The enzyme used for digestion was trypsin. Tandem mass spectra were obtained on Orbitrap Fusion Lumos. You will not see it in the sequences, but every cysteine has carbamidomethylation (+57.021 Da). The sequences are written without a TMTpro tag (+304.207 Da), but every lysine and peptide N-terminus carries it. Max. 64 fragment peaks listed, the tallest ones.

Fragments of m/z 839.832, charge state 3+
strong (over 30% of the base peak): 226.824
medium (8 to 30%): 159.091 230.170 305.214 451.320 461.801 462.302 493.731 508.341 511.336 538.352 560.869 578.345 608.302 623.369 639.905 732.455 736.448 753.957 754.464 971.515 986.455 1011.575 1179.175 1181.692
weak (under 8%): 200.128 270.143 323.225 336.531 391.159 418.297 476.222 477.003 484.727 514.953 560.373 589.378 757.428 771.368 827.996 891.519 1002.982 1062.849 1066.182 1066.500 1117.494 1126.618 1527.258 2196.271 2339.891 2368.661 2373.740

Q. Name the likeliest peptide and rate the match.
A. KGQVVGTIDFQLN[Deamidated]GK
Assignment confidence: near certain
Alternative assignments: nothing close

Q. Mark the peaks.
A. 508.341 (y2+); 754.464 (b9++ M+1); 753.957 (b9++); 623.369 (y3+); 511.336 (b4++); 639.905 (b7++); 451.320 (y1+); 736.448 (y4+); 560.869 (b5++); 1011.575 (y6+); 305.214 (intact tag); 462.302 (b3++ M+1); 461.801 (b3++); 1126.618 (y7+); 589.378 (b6++); 891.519 (b11++); 391.159 (internal DFQ)